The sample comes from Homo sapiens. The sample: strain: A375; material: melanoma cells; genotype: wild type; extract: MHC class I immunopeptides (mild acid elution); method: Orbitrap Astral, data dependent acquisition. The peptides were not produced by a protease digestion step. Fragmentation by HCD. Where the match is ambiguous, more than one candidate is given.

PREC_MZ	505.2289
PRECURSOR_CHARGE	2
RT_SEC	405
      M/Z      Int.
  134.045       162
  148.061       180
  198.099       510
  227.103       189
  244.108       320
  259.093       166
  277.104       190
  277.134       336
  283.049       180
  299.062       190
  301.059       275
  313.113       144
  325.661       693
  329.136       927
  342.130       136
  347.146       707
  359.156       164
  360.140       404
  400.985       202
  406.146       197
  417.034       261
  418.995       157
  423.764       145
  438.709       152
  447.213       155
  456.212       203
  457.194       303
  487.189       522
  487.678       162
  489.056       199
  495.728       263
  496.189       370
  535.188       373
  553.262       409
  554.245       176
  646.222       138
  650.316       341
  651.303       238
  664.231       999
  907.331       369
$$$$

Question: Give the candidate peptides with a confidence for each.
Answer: KDDPPPPED (0.99)

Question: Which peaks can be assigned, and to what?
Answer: b6^2+ 325.661; b5 553.262; y3 360.140; b6 650.316; b5^2+ 277.134; y4 457.194; y6 651.303; b4 456.212; b2-17 227.103; y5 554.245; b3 359.156; y1 134.045; b8^2+ 438.709; b3-17 342.130

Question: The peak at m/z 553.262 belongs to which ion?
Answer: The peak at m/z 553.262 is assigned to b5, which represents the first 5 residues (KDDPP), charge 1+.